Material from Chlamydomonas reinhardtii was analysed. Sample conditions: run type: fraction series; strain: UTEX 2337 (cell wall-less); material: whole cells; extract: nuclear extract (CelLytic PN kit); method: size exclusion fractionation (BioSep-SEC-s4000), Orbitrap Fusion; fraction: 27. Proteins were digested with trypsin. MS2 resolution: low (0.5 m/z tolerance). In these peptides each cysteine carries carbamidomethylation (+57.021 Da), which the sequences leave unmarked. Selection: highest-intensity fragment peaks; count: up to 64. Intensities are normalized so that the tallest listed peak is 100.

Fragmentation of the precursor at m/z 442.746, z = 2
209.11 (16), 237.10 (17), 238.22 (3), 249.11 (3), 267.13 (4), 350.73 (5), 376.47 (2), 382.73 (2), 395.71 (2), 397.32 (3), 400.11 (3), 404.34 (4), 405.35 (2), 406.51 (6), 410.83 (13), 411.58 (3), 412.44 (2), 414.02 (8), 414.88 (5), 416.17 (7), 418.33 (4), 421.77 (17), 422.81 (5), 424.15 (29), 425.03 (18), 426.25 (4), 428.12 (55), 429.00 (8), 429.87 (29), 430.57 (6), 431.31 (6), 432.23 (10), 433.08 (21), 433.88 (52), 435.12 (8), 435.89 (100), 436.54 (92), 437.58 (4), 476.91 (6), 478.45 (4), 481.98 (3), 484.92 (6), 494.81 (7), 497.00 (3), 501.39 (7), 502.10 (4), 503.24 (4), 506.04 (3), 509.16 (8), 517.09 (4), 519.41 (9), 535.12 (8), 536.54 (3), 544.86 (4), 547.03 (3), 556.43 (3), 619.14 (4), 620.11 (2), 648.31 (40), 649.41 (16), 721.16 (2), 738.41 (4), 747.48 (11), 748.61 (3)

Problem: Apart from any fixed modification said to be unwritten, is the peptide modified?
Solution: No, nothing to report.

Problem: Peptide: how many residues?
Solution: 8 amino acid residues.

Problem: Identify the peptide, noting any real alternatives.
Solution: HVLESATK
Conf.: secure
Not ruled out: none close

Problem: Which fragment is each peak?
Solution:
  648.31 y6
  747.48 y7
  237.10 b2
  738.41 b7
  209.11 a2
  433.88 prec-H2O(2+)
  649.41 y6 iso1
  748.61 y7 iso1